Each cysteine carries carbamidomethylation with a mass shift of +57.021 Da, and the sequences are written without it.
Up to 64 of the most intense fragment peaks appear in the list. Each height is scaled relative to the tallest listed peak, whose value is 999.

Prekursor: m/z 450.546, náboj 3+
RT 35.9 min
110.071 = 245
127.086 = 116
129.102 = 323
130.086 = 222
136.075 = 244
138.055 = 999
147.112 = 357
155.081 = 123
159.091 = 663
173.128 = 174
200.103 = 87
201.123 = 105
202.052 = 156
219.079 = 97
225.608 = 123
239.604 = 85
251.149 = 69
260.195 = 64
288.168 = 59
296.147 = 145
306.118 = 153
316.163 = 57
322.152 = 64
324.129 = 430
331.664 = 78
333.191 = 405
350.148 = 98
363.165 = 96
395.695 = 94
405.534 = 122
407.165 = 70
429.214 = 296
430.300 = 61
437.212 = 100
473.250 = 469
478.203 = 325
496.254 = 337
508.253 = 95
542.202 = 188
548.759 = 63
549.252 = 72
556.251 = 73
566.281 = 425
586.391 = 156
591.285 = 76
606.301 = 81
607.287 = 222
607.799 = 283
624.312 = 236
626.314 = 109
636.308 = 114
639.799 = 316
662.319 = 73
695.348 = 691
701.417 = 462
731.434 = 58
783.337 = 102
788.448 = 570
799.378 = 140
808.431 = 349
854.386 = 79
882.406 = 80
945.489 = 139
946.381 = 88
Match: AM[Oxidation]GEHLAQYWK
Confidence in the match: 0.99
Alternatives: none
Mods: oxidation on M2
Chemical formula: C61H88N16O17S
Matched intensity: 65%
Bond coverage: 9 of 10
Source protein: ATPase MORC2 (MORC2, Q9Y6X9)
Protein positions: 442-452
Taxon: Homo sapiens
Observed mass: 1348.616 Da
Order taken from the database: G3-E4
Annotation: immonium H 110.07, y1-H2O 129.10, y1-NH3 130.09, immonium Y 136.08, y1 147.11, b2-CH4SO 155.08, immonium W 159.09, internal AQ 200.10, b2 219.08, internal HL 251.15, internal GEH-H2O 306.12, y2-NH3 316.16, internal YW-CO 322.15, internal GEH 324.13, y2 333.19, internal YW 350.15, internal AQY 363.17, precursor-CH4SO³⁺ 429.21, internal GEHL 437.21, y7²⁺ 473.25, b5-CH4SO 478.20, y3 496.25, b5 542.20, y9²⁺ 566.28, b6-CH4SO 591.29, y4-H2O 606.30, y4-NH3 607.29, y10-CH4SO²⁺ 607.80, y4 624.31, y10²⁺ 639.80, b7-CH4SO 662.32, y5 695.35, y6 808.43, b8 854.39, y7 945.49

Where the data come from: This one is from Homo sapiens. Proteolysis was carried out with trypsin. The peptide ions were fragmented by HCD.